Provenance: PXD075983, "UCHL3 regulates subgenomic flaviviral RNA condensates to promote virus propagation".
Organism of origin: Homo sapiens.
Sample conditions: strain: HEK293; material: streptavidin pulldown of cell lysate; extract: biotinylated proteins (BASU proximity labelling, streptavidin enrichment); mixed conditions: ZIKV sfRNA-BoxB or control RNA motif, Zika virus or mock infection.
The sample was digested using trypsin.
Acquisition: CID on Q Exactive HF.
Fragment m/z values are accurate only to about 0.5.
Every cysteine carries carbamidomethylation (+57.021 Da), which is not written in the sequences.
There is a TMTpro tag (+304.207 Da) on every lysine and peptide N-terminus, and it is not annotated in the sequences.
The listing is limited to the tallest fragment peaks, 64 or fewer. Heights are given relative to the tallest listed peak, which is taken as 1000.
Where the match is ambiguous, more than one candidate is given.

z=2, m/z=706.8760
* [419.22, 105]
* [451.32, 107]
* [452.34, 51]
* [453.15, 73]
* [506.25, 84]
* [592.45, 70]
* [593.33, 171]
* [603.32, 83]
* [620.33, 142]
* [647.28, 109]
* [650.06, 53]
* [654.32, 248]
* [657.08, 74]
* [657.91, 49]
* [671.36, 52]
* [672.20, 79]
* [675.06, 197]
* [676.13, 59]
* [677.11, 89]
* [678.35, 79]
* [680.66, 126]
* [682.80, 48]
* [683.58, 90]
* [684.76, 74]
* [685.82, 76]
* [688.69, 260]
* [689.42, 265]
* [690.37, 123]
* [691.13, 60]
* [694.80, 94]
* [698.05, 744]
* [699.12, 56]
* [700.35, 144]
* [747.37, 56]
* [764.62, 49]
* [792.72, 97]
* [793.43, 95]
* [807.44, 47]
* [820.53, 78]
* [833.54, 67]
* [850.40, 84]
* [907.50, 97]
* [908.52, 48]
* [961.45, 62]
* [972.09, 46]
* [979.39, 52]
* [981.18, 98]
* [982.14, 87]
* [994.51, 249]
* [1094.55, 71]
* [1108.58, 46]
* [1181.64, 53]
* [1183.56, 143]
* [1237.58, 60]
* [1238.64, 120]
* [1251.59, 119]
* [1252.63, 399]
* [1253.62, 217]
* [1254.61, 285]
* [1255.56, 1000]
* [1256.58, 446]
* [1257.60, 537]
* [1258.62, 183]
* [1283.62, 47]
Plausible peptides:
#1 NSSISGPFGSR [0.99]
Molecular formula: C54[13C]7H98N16[15N]2O20; Theoretical neutral mass: 1411.7380 Da; Error: -0.4 ppm; Explained intensity: 27%; Backbone bonds with an ion: 7 of 10; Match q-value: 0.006; From protein: Periodic tryptophan protein 1 homolog (PWP1, Q13610); Residues: 483-493; Organism: Homo sapiens; Measured neutral mass: 1411.737 Da; Order not shown by the fragments: I4-S5, P7-F8, G9-S10
Fragment annotation: 620.33 = y6, 820.53 = y8, 907.50 = y9, 994.51 = y10, 419.22 = b1, 506.25 = b2, 593.33 = b3, 793.43 = b5, 850.40 = b6, 1094.55 = b8, 1238.64 = b10, 603.32 = y6-NH3, 689.42 = b4-NH3, 833.54 = b6-NH3, 698.05 = precursor-H2O++, 908.52 = y9 isotope